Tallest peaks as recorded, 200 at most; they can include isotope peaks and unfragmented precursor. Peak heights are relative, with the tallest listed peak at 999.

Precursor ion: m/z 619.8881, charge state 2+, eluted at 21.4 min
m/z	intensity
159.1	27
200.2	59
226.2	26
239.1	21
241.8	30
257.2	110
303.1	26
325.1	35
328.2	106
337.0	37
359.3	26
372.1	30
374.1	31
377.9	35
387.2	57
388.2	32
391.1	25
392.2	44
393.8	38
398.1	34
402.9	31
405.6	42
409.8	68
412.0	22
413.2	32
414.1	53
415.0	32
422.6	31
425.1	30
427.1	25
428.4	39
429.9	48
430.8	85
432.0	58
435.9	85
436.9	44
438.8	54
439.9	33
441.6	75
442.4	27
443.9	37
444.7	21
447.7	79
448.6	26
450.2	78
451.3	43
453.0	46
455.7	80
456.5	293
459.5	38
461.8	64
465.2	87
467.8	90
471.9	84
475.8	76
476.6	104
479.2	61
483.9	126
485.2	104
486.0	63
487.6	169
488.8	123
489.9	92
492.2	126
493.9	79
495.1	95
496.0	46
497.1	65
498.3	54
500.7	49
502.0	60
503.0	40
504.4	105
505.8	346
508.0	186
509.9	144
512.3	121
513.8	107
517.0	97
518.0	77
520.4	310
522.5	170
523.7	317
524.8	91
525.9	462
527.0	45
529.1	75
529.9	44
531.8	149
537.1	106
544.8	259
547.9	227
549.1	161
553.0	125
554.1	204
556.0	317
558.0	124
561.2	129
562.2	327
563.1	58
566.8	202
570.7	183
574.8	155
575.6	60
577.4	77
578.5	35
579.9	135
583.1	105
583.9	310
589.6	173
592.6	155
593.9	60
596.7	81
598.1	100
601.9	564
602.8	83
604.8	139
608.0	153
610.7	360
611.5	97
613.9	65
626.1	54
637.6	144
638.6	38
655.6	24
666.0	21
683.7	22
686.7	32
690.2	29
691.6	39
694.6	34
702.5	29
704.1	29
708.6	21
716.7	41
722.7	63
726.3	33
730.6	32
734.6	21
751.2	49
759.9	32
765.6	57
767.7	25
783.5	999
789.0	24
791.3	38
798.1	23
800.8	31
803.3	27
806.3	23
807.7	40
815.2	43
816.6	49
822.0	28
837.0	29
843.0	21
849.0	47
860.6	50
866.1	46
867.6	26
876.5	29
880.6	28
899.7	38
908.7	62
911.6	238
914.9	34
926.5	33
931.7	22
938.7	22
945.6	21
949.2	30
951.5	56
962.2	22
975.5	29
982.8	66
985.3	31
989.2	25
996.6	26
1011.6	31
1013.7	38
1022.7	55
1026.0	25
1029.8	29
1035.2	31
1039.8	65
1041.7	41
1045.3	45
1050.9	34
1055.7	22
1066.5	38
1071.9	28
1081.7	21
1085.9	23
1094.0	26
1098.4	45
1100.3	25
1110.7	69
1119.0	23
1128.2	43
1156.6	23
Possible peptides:
1) KAKKPAGASKPR (99%)
PTMs: none; Formula: C54H99N19O14; Monoisotopic mass: 1237.7619 Da; Explained intensity: 18%; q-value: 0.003; Order not fixed by the main ion series: P5-A8, S9-R12
Labelled peaks:
200.2	b2
328.2	b3
456.5	b4
487.6	y4
520.4	y10^2
556.0	y11^2
610.7	parent-H2O^2
783.5	y8
911.6	y9
1039.8	y10
1110.7	y11

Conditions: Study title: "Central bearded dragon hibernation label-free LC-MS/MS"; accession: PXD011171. Taxonomy: Pogona vitticeps. Enzymatic digestion was performed using trypsin. Measurements were performed with Orbitrap Fusion Lumos as the instrument. MS2 resolution: low (0.5 m/z tolerance).